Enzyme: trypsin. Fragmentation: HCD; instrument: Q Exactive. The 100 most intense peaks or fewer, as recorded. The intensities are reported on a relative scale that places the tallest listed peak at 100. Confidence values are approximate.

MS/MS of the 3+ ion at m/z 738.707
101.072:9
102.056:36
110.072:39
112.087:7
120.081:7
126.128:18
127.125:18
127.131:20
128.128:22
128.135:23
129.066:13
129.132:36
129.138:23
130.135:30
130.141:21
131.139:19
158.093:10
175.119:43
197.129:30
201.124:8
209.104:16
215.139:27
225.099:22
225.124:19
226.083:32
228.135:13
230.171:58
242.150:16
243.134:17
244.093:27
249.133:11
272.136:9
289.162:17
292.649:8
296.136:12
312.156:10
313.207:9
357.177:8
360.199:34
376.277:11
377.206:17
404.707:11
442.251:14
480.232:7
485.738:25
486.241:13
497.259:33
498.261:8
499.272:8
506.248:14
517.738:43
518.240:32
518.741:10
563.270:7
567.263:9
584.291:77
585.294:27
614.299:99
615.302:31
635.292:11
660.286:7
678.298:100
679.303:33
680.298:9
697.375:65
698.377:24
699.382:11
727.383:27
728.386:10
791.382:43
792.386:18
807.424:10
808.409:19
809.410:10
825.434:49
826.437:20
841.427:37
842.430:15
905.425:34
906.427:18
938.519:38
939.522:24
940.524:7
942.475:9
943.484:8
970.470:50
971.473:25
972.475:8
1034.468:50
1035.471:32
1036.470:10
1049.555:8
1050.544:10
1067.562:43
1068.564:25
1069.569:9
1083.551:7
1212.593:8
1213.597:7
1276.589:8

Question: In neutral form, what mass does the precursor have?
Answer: 2213.099 Da, obtained as 3 × (m/z − 1.00728).

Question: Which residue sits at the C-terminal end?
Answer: That is arginine (R).

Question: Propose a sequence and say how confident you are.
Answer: [TMT6plex]-M[Oxidation]EGDLNEIEIQLSHANR
Conf.: 0.99

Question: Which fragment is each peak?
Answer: 101.07 -> immonium Q; 102.06 -> immonium E; 110.07 -> immonium H; 112.09 -> immonium R-NH3; 126.13 -> reporter; 127.13 -> reporter; 127.13 -> reporter; 128.13 -> reporter; 128.14 -> reporter; 129.13 -> reporter; 129.14 -> reporter; 130.14 -> reporter; 130.14 -> reporter; 131.14 -> reporter; 158.09 -> y(1)-NH3; 175.12 -> y(1); 201.12 -> internal LS; 209.10 -> internal HA; 215.14 -> internal EI-CO; 225.10 -> internal SH; 225.12 -> internal EI-H2O; 226.08 -> internal NE-H2O; 228.14 -> internal LN; 230.17 -> cleaved tag; 242.15 -> internal IQ; 243.13 -> internal EI; 244.09 -> internal NE; 249.13 -> y(4) 2+; 272.14 -> y(2)-NH3; 289.16 -> y(2); 292.65 -> y(5) 2+; 296.14 -> internal SHA; 357.18 -> internal LNE; 360.20 -> y(3); 377.21 -> b(1); 404.71 -> y(7)-NH3 2+; 442.25 -> b(2)-CH4SO; 480.23 -> y(4)-NH3; 497.26 -> y(4); 498.26 -> y(4) M+1; 499.27 -> b(3)-CH4SO; 506.25 -> b(2); 563.27 -> b(3); 567.26 -> y(5)-NH3; 584.29 -> y(5); 585.29 -> y(5) M+1; 614.30 -> b(4)-CH4SO; 615.30 -> b(4)-CH4SO M+1; 660.29 -> b(4)-H2O; 678.30 -> b(4); 679.30 -> b(4) M+1; 697.38 -> y(6); 698.38 -> y(6) M+1; 699.38 -> y(6) M+2; 727.38 -> b(5)-CH4SO; 728.39 -> b(5)-CH4SO M+1; 791.38 -> b(5); 792.39 -> b(5) M+1; 807.42 -> y(7)-H2O; 808.41 -> y(7)-NH3; 809.41 -> y(7)-NH3 M+1; 825.43 -> y(7); 826.44 -> y(7) M+1; 841.43 -> b(6)-CH4SO; 842.43 -> b(6)-CH4SO M+1; 905.43 -> b(6); 906.43 -> b(6) M+1; 938.52 -> y(8); 939.52 -> y(8) M+1; 940.52 -> y(8) M+2; 970.47 -> b(7)-CH4SO; 971.47 -> b(7)-CH4SO M+1; 972.48 -> b(7)-CH4SO M+2; 1034.47 -> b(7); 1035.47 -> b(7) M+1; 1036.47 -> b(7) M+2; 1049.56 -> y(9)-H2O; 1067.56 -> y(9); 1068.56 -> y(9) M+1; 1069.57 -> y(9) M+2; 1083.55 -> b(8)-CH4SO; 1212.59 -> b(9)-CH4SO; 1213.60 -> b(9)-CH4SO M+1; 1276.59 -> b(9)

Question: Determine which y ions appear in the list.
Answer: y1, y2, y3, y4, y5, y6, y7, y8 and y9.

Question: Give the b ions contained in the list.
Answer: b1, b2, b3, b4, b5, b6, b7 and b9.

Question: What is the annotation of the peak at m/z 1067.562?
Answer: m/z 1067.562 is assigned as y(9), that is, the last 9 residues (EIQLSHANR), charge 1+.

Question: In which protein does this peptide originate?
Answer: Myosin-3 (Myh3, P13541), residues 1619 to 1635.